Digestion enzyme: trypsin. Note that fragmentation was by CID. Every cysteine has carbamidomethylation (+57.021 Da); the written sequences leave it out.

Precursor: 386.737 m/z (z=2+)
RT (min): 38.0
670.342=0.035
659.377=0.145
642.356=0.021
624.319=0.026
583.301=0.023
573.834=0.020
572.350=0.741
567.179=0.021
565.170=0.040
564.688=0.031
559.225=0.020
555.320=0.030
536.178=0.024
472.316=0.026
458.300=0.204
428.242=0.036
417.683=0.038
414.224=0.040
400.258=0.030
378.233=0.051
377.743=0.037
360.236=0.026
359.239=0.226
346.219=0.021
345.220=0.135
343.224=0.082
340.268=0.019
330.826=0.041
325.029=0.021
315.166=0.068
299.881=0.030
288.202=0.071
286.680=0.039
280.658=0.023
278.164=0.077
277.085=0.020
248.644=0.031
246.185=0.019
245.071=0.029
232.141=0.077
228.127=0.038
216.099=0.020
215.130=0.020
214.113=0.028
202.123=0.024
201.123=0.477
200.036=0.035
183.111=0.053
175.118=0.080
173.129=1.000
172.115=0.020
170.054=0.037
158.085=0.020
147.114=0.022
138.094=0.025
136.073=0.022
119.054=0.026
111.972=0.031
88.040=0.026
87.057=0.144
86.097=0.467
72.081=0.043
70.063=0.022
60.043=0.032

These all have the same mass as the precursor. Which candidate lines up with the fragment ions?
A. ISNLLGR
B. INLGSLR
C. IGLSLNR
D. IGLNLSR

Choose A, ISNLLGR. The matched b and y ions number 10 for A, 3 for B, 2 for C and 2 for D.

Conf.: 0.90
Peaks accounted for:
  173.13 a2
  572.35 y5
  201.12 b2
  86.10 immonium L/I
  458.30 y4
  659.38 y6
  345.22 y3
  175.12 y1
  278.16 y5-NH3²⁺
  232.14 y2
  315.17 b3
  183.11 b2-H2O
  286.68 y5²⁺
  428.24 b4
  60.04 immonium S
  555.32 y5-NH3
  642.36 y6-NH3